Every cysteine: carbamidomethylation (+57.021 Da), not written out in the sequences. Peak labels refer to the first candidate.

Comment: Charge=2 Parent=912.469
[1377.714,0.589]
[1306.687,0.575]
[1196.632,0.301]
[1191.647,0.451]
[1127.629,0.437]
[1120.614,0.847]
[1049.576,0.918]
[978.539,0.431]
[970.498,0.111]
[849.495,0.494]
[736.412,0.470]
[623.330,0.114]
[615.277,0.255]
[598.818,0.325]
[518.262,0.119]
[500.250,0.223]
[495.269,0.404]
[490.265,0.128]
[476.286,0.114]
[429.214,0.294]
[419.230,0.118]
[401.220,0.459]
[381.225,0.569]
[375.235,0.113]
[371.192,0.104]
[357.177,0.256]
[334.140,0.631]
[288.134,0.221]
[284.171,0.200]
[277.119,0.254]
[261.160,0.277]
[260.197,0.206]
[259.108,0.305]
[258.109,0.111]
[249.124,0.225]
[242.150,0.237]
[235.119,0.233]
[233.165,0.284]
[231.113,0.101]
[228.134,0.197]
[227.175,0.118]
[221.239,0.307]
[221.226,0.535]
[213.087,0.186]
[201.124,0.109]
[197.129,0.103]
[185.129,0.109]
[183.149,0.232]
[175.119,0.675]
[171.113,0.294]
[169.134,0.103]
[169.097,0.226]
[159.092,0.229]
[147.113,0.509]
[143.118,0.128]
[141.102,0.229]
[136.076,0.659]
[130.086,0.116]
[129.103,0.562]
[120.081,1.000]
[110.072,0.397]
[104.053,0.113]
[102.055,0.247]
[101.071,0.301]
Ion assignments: 101.071: Q immonium; 102.055: a1; 110.072: H immonium; 120.081: F immonium; 129.103: y1-18; 130.086: y1-17; 143.118: internal GL-28; 147.113: y1; 171.113: internal GL; 185.129: internal LA; 227.175: internal LL; 235.119: internal PH; 242.150: internal LQ; 249.124: a2; 258.109: internal ADA; 259.108: b2-18; 277.119: b2; 284.171: y2; 334.140: b3; 357.177: internal GLAD; 371.192: internal LADA; 381.225: y3; 429.214: b4-18; 490.265: a5; 495.269: y4; 500.250: b5-18; 518.262: b5; 615.277: b6-18; 623.330: y5; 736.412: y6; 849.495: y7; 978.539: y8; 1049.576: y9; 1120.614: y10; 1191.647: y11; 1306.687: y12; 1377.714: y13
Best match: EFGLADAAAELLQNPHK
Certainty: 99%
PTMs: none | Calculated monoisotopic mass: 1822.9214 Da | From protein: BTB/POZ domain-containing protein 7 (BTBD7, Q9P203) | Location: 695-711 | Organism: Homo sapiens | Measured neutral mass: 1822.923 Da | Residues whose order the peaks leave open: E1-F2

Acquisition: Sample origin: Homo sapiens. Enzyme: trypsin. Frag. method: HCD.